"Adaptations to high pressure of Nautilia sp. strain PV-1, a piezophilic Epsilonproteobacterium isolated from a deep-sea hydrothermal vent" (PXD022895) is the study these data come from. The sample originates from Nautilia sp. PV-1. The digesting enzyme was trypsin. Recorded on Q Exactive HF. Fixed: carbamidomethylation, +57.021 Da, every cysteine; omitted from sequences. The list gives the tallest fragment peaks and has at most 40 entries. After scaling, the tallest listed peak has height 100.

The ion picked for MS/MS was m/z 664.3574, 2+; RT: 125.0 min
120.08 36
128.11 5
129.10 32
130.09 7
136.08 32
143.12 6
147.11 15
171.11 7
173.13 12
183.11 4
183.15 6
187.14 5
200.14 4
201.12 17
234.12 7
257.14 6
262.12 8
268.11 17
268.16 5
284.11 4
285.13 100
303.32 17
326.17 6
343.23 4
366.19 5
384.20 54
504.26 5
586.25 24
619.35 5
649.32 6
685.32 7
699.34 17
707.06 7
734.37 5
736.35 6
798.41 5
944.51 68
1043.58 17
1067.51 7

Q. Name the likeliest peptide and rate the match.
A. FHVPIDMEIVK (confident)

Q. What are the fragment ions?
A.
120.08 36 imm(F)
128.11 5 n/a
129.10 32 y(1)-18
130.09 7 y(1)-17
136.08 32 n/a
143.12 6 n/a
147.11 15 y(1)
171.11 7 n/a
173.13 12 n/a
183.11 4 n/a
183.15 6 n/a
187.14 5 n/a
200.14 4 n/a
201.12 17 n/a
234.12 7 n/a
257.14 6 a(2)
262.12 8 n/a
268.11 17 n/a
268.16 5 n/a
284.11 4 n/a
285.13 100 b(2)
303.32 17 n/a
326.17 6 int. PID
343.23 4 n/a
366.19 5 b(3)-18
384.20 54 b(3)
504.26 5 n/a
586.25 24 int. PIDME
619.35 5 y(5)
649.32 6 n/a
685.32 7 n/a
699.34 17 int. PIDMEI
707.06 7 n/a
734.37 5 y(6)
736.35 6 n/a
798.41 5 n/a
944.51 68 y(8)
1043.58 17 y(9)
1067.51 7 n/a

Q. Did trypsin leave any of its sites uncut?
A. There are none.